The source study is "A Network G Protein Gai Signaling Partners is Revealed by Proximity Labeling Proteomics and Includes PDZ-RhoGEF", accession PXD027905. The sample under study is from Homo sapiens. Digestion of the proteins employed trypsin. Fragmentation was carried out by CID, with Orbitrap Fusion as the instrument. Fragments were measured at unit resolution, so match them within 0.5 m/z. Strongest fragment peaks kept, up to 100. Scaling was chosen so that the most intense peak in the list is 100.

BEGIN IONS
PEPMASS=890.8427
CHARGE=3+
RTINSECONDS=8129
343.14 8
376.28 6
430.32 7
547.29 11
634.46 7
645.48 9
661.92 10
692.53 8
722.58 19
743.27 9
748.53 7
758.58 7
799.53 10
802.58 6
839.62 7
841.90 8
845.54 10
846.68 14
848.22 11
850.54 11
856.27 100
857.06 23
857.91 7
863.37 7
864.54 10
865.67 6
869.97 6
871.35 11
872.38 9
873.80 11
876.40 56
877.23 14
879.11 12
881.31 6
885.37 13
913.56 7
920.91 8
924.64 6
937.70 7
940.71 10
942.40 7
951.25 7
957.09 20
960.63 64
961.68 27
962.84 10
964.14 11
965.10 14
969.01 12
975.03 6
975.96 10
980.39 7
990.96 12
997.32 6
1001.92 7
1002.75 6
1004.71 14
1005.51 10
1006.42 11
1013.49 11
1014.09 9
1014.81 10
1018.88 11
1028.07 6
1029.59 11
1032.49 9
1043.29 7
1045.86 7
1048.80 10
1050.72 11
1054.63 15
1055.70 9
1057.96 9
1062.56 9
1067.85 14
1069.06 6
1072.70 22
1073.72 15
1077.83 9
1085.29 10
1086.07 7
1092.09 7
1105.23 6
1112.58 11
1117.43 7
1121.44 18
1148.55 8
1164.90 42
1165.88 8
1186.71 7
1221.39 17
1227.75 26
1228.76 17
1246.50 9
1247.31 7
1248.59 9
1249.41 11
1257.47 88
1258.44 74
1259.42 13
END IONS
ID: [+229.1629]-LSSQISDLLTRPTPALNSGGGK[+229.1629] (99%)
Modifications: a TMT 6/10/11-plex tag on the N-terminus and a TMT 6/10/11-plex tag on K22
Intensity explained: 34%
Bonds covered: 16 of 21
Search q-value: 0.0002
Precursor neutral mass: 2669.506 Da
Peak labels: b1 = 343.14 | y1 = 376.28 | b2 = 430.32 | y4 = 547.29 | y5 = 634.46 | b4 = 645.48 | y12(2+) = 692.53 | b11(2+) = 722.58 | y13(2+) = 743.27 | y6 = 748.53 | b5 = 758.58 | y14(2+) = 799.53 | b6 = 845.54 | y15(2+) = 856.27 | y16(2+) = 913.56 | y17(2+) = 957.09 | b7 = 960.63 | b7 isotope = 961.68 | y9 = 1029.59 | y19(2+) = 1077.83 | y20(2+) = 1121.44 | y21(2+) = 1164.90 | b9 = 1186.71 | y11 = 1227.75 | y11 isotope = 1228.76